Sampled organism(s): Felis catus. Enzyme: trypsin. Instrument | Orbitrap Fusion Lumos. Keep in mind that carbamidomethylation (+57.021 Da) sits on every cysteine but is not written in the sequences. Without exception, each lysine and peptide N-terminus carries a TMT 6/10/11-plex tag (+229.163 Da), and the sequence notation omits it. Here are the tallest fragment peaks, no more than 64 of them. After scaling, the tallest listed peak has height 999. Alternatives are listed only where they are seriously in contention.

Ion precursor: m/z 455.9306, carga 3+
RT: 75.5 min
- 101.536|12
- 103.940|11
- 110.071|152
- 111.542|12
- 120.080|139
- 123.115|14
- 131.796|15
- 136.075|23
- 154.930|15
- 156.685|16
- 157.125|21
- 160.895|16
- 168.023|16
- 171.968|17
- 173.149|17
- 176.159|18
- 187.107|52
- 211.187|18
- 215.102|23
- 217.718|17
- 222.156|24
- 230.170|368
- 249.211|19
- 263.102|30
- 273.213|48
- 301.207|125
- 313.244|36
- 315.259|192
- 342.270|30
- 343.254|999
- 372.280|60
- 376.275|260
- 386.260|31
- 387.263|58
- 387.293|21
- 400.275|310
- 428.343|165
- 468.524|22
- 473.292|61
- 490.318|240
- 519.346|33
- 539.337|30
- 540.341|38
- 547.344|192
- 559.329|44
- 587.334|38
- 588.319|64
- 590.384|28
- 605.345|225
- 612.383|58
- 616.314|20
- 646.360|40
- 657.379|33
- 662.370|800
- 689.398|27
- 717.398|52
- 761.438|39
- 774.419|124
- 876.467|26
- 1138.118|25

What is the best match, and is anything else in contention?
AVFDVDNK - 99%

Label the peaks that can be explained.
b4+: 662.370
cleaved tag: 230.170
b2+: 400.275
y1+: 376.275
y2+: 490.318
y3+: 605.345
b3+: 547.344
Imm-F: 120.080
b1+: 301.207
y3-NH3+: 588.319
y2-NH3+: 473.292
a2+: 372.280
int DV-CO: 187.107
a1+: 273.213
b5+: 761.438
y3-H2O+: 587.334
a3+: 519.346
int FD: 263.102
b6+: 876.467
int DV: 215.102

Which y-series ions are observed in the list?
y1, y2 and y3.